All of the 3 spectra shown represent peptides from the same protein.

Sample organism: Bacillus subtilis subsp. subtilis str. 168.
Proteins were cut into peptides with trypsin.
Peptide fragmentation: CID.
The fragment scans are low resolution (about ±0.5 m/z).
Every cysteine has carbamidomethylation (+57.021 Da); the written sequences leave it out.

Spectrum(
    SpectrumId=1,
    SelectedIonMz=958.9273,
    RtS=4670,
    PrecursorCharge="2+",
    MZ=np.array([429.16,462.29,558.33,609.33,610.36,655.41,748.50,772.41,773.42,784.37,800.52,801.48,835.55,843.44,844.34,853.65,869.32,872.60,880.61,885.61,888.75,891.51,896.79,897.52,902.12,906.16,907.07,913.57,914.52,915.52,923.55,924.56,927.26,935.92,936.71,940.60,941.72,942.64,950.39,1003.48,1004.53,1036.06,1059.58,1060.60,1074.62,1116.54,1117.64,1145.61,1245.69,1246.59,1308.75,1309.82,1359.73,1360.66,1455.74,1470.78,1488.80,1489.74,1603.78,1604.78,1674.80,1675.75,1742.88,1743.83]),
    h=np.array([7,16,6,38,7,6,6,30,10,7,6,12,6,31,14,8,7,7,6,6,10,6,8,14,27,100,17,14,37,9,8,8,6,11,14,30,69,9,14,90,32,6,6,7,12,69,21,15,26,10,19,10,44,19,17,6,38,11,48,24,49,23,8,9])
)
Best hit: NKADENEICAYFTADR
Confidence: 0.99
Not ruled out: none found
Ion assignments: {"462.29": "y(4)", "609.33": "y(5)", "772.41": "y(6)", "843.44": "y(7)", "1003.48": "y(8)", "1116.54": "y(9)", "1245.69": "y(10)", "1359.73": "y(11)", "1488.80": "y(12)", "1603.78": "y(13)", "1674.80": "y(14)", "902.12": "y(15)^2+", "429.16": "b(4)", "558.33": "b(5)", "801.48": "b(7)", "914.52": "b(8)", "1074.62": "b(9)", "1145.61": "b(10)", "1308.75": "b(11)", "1455.74": "b(12)", "1742.88": "b(15)", "1470.78": "y(12)-H2O", "655.41": "b(6)-NH3", "784.37": "b(7)-NH3", "897.52": "b(8)-NH3", "610.36": "y(5) isotope", "844.34": "y(7) isotope", "915.52": "b(8) isotope", "1004.53": "y(8) isotope", "1117.64": "y(9) isotope", "1246.59": "y(10) isotope", "1309.82": "b(11) isotope", "1360.66": "y(11) isotope", "1489.74": "y(12) isotope", "1604.78": "y(13) isotope", "1675.75": "y(14) isotope", "1743.83": "b(15) isotope"}

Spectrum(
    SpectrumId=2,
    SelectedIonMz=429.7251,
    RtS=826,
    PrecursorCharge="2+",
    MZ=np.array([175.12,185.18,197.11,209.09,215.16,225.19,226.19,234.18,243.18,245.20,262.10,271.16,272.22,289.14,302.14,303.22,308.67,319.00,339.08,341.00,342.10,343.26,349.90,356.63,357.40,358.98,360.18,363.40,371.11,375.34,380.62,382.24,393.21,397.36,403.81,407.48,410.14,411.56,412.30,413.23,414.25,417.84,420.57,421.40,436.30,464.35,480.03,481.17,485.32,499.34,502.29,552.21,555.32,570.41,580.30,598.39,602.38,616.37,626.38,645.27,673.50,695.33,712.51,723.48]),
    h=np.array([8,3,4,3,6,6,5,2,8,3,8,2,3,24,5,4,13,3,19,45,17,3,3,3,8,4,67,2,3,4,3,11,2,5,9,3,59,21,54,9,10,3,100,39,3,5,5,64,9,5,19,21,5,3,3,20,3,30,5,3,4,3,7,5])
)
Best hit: ELNAAANR
Confidence: 0.99
Not ruled out: none found
Ion assignments: {"175.12": "y(1)", "289.14": "y(2)", "360.18": "y(3)", "502.29": "y(5)", "616.37": "y(6)", "308.67": "y(6)^2+", "243.18": "b(2)", "499.34": "b(5)", "570.41": "b(6)", "271.16": "y(2)-H2O", "414.25": "y(4)-NH3", "485.32": "y(5)-NH3", "225.19": "b(2)-H2O", "339.08": "b(3)-H2O", "410.14": "b(4)-H2O", "481.17": "b(5)-H2O", "552.21": "b(6)-H2O", "215.16": "a(2)", "420.57": "parent-H2O^2+"}

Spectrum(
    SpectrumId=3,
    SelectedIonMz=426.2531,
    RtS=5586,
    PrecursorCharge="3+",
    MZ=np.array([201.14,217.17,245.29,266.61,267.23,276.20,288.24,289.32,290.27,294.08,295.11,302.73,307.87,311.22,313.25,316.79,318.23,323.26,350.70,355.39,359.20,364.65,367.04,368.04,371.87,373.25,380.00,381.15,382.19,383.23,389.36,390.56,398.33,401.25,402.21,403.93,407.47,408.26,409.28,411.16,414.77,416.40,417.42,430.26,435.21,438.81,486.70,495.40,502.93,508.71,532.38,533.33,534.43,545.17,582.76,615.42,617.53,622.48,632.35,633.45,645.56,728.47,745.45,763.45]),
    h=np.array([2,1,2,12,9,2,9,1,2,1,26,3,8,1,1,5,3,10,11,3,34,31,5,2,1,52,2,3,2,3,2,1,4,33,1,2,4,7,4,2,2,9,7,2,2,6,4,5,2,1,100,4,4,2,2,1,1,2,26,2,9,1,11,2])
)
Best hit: FKENLLMLIR
Confidence: 0.99
Not ruled out: none found
Ion assignments: {"288.24": "y(2)", "401.25": "y(3)", "201.14": "y(3)^2+", "532.38": "y(4)", "266.61": "y(4)^2+", "645.56": "y(5)", "323.26": "y(5)^2+", "276.20": "b(2)", "632.35": "b(5)", "316.79": "b(5)^2+", "745.45": "b(6)", "373.25": "b(6)^2+", "438.81": "b(7)^2+", "495.40": "b(8)^2+", "402.21": "y(3) isotope", "533.33": "y(4) isotope", "633.45": "b(5) isotope"}

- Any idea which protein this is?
  Surfactin synthase subunit 2 (srfAB, Q04747).